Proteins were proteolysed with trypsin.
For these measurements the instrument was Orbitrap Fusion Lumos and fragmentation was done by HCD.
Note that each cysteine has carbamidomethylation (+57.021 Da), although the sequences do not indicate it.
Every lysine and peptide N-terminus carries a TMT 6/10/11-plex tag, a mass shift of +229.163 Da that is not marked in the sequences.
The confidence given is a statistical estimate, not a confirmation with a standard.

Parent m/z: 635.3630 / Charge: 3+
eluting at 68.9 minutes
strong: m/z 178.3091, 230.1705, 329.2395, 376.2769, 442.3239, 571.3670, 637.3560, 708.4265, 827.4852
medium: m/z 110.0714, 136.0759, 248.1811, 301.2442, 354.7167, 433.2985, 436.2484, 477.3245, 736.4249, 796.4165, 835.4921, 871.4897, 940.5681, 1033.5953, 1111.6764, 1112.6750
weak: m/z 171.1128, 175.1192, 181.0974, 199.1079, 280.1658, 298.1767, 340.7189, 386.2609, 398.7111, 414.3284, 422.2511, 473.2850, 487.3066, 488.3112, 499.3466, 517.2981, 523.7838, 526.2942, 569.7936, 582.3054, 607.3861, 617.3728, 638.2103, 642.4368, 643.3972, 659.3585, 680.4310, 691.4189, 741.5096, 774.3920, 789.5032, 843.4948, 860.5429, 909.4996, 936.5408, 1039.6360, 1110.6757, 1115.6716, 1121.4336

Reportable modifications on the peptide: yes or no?
No.

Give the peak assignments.
* 376.28 = y1
* 477.32 = y2
* 637.36 = y3
* 736.42 = y4
* 835.49 = y5
* 936.54 = y6
* 1033.60 = y7
* 517.30 = y7^2
* 571.37 = b3
* 708.43 = b4
* 354.72 = b4^2
* 871.49 = b5
* 436.25 = b5^2
* 526.29 = b7-H2O^2
* 680.43 = a4
* 843.49 = a5
* 280.17 = int(PTV-H2O)
* 298.18 = int(PTV)
* 110.07 = imm H
* 136.08 = imm Y
* 230.17 = whole tag

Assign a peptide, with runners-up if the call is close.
{"LLDHYPTVVCTK": 0.99}

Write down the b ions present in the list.
b3, b4 and b5.